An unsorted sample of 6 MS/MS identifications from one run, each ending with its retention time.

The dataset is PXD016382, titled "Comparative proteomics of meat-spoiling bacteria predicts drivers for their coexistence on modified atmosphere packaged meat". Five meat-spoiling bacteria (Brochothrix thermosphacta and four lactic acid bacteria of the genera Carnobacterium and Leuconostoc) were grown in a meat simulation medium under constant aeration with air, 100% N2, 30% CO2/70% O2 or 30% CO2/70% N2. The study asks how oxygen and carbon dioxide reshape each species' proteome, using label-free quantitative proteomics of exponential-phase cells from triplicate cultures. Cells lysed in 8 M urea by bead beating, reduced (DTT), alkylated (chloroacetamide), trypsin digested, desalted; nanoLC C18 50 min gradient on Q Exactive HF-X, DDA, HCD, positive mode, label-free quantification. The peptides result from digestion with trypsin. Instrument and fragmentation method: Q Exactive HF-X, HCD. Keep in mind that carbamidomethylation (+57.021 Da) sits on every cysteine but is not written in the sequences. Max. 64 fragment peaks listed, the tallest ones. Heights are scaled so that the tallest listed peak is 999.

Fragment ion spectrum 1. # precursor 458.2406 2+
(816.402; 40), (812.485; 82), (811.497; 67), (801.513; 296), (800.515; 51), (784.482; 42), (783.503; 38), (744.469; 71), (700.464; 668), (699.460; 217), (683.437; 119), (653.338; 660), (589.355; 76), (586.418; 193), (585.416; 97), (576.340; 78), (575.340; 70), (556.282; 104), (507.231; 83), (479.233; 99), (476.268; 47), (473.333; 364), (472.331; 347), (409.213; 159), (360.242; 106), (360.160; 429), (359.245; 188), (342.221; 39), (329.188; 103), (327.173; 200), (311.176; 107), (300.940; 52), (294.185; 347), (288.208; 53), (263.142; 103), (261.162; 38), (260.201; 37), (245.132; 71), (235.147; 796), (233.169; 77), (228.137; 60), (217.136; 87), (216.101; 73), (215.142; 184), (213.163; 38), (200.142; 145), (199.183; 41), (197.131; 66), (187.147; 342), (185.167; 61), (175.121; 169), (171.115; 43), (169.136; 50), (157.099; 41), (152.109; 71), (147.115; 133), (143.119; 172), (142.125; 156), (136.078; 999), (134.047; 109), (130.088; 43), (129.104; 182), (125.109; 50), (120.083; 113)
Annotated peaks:
147.115  y(1)
294.185  y(2)
409.213  y(3)
556.282  y(4)
653.338  y(5)
327.173  y(5)²⁺
816.402  y(6)
263.142  b(2)
129.104  y(1)-H2O
130.088  y(1)-NH3
245.132  b(2)-H2O
235.147  a(2)
360.160  int. PFD
507.231  int. PFDF
120.083  imm. F
136.078  imm. Y
Potential peptides:
1. VYPFDFK [secure, 99%]
Eluted at 51.1 min

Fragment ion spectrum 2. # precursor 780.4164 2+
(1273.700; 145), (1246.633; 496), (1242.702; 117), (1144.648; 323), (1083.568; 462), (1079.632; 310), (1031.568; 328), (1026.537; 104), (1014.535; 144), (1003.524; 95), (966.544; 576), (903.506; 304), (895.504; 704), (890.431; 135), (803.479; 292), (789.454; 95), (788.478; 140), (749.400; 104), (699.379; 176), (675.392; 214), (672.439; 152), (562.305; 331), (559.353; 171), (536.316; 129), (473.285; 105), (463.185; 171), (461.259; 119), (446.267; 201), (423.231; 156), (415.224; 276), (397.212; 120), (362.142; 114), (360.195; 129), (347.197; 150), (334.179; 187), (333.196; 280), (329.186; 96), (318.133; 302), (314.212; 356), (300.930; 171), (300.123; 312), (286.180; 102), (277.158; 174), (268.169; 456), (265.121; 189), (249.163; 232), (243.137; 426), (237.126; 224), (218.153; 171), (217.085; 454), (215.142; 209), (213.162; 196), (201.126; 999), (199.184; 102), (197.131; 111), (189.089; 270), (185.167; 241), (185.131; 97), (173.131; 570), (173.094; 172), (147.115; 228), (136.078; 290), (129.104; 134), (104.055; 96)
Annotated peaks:
147.115  y(1)
423.231  y(3)
536.316  y(4)
699.379  y(5)
895.504  y(7)
1026.537  y(8)
1083.568  y(9)
1246.633  y(10)
201.126  b(2)
314.212  b(3)
129.104  y(1)-H2O
173.131  a(2)
334.179  int. IYG
360.195  int. PVY
473.285  int. PVYL
749.400  int. PVYLFE
104.055  imm. M
136.078  imm. Y
Potential peptides:
1. SLIYGMPVYLFEK [probable, 90%]
Probable second peptide in the scan: ATLELQDILTQWK, charge 2, m/z 779.94; its peaks: b(2) 173.094, b(3) 286.180, y(2) 333.196, b(4) 415.224, y(3) 461.259, y(4) 562.305, y(5) 675.392, y(6) 788.478, y(7) 903.506, y(8) 1031.568, y(9) 1144.648, y(10) 1273.700
Eluted at 62.8 min

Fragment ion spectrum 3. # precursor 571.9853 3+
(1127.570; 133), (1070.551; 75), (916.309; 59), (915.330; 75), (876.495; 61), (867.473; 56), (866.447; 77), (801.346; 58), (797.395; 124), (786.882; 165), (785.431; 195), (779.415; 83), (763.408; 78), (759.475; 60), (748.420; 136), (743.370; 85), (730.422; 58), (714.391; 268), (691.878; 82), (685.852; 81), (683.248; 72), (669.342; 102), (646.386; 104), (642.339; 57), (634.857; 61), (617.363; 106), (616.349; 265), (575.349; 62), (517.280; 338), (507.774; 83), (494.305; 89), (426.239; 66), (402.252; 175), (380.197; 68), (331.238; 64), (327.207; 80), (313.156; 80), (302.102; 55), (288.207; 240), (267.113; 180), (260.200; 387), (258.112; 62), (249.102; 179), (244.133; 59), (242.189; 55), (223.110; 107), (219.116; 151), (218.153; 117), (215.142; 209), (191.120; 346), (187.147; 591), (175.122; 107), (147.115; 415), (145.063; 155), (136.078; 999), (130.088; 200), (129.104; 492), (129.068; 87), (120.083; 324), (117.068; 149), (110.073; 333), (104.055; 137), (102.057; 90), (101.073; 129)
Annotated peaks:
147.115  y(1)
260.200  y(2)
575.349  y(5)
646.386  y(6)
759.475  y(7)
634.857  y(11)²⁺
691.878  y(12)²⁺
748.420  y(13)²⁺
219.116  b(2)
129.104  y(1)-H2O
130.088  y(1)-NH3
242.189  y(2)-H2O
669.342  b(12)-H2O²⁺
191.120  a(2)
102.057  imm. E
110.073  imm. H
120.083  imm. F
Potential peptides:
1. AFINHDKELASEVIK [secure, 99%]
Probable second peptide in the scan: GSSDDKGPGMAGYYALK, charge 3, m/z 572.94; its peaks: b(2) 145.063, y(3) 331.238, y(4) 494.305, y(6) 714.391, y(7) 785.431, b(9) 801.346, y(10) 1070.551, y(11) 1127.570
Eluted at 40.2 min

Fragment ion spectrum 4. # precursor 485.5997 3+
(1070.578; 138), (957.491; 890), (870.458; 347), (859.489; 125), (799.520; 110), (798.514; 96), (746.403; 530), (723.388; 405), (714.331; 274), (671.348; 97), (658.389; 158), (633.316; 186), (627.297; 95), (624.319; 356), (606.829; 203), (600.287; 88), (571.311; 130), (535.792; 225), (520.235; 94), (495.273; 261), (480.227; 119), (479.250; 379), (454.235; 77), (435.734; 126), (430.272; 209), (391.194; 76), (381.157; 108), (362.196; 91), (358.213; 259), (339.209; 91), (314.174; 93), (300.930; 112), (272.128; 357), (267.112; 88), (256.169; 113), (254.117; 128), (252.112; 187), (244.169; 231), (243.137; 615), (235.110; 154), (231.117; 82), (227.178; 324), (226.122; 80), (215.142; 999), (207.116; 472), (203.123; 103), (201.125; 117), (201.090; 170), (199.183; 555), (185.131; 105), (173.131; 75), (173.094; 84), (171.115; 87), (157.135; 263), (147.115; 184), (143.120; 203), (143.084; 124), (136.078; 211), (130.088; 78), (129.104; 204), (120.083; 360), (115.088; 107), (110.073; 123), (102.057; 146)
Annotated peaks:
147.115  y(1)
244.169  y(2)
358.213  y(3)
495.273  y(4)
624.319  y(5)
723.388  y(6)
362.196  y(6)²⁺
870.458  y(7)
435.734  y(7)²⁺
957.491  y(8)
479.250  y(8)²⁺
1070.578  y(9)
535.792  y(9)²⁺
571.311  y(10)²⁺
606.829  y(11)²⁺
671.348  y(12)²⁺
243.137  b(2)
314.174  b(3)
129.104  y(1)-H2O
130.088  y(1)-NH3
215.142  a(2)
115.088  int. AA-CO
143.084  int. AA
157.135  int. AI-CO
173.094  int. EA-CO
173.131  int. IS-CO
185.131  int. AI
201.090  int. EA
201.125  int. IS
207.116  int. SF-CO
235.110  int. SF
252.112  int. HN
254.117  int. EAA-H2O
256.169  int. AAI
267.112  int. EH
272.128  int. EAA
381.157  int. EHN
480.227  int. VEHN
102.057  imm. E
110.073  imm. H
120.083  imm. F
Potential peptides:
1. IEAAISFVEHNPK [secure, 99%]
Eluted at 43.4 min

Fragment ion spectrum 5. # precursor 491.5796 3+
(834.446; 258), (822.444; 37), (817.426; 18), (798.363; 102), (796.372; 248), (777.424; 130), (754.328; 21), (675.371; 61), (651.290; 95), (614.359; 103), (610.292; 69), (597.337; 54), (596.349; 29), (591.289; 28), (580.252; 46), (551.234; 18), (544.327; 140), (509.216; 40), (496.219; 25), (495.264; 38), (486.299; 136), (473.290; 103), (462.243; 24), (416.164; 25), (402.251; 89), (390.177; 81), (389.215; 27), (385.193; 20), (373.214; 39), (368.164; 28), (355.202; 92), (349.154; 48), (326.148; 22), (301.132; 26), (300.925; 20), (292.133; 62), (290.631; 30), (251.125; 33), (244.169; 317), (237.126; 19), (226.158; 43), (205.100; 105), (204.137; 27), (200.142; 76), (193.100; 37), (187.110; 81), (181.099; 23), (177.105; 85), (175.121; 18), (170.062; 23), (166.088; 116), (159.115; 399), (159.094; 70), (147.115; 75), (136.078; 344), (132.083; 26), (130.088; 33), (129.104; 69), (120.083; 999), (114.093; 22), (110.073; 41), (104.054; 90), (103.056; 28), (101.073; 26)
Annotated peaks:
175.121  y(1)
402.251  y(4)
473.290  y(5)
544.327  y(6)
675.371  y(7)
822.444  y(8)
509.216  b(4)
580.252  b(5)
290.631  b(5)²⁺
651.290  b(6)
326.148  b(6)²⁺
798.363  b(7)
101.073  imm. Q
104.054  imm. M
110.073  imm. H
120.083  imm. F
Potential peptides:
1. HEQNAAFMAAGIGR [secure, 99%]
Probable second peptide in the scan: FGYQIEPK, charge 2, m/z 491.26; its peaks: y(1) 147.115, b(2) 205.100, y(2) 244.169, b(3) 368.164, y(3) 373.214, y(4) 486.299, y(5) 614.359, y(6) 777.424, y(7) 834.446
Eluted at 40.0 min

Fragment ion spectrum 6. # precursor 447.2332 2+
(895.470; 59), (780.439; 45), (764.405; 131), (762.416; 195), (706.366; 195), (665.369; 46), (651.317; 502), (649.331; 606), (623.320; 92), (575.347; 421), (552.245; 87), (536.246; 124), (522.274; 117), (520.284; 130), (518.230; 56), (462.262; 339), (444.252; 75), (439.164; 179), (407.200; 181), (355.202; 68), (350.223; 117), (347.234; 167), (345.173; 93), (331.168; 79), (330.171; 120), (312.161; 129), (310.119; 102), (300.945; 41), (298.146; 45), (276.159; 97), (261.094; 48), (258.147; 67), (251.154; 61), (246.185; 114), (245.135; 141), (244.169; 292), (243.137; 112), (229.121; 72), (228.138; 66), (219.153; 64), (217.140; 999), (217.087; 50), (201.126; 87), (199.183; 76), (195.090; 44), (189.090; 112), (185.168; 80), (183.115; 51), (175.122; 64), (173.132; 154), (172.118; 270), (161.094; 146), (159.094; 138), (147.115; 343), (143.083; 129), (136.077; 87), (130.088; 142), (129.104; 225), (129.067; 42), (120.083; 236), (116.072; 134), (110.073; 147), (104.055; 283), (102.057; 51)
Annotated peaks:
147.115  y(1)
276.159  y(2)
407.200  y(3)
536.246  y(4)
649.331  y(5)
762.416  y(6)
245.135  b(2)
129.104  y(1)-H2O
130.088  y(1)-NH3
258.147  y(2)-H2O
518.230  y(4)-H2O
217.140  a(2)
102.057  imm. E
104.055  imm. M
Potential peptides:
1. MILEMEK [secure, 99%]
Probable second peptide in the scan: VIHGDEILDTVK, charge 3, m/z 446.92; its peaks: y(2) 246.185, y(3) 347.234, b(3) 350.223, y(4) 462.262, b(5) 522.274, y(5) 575.347, b(6) 651.317, b(7) 764.405
Eluted at 42.7 min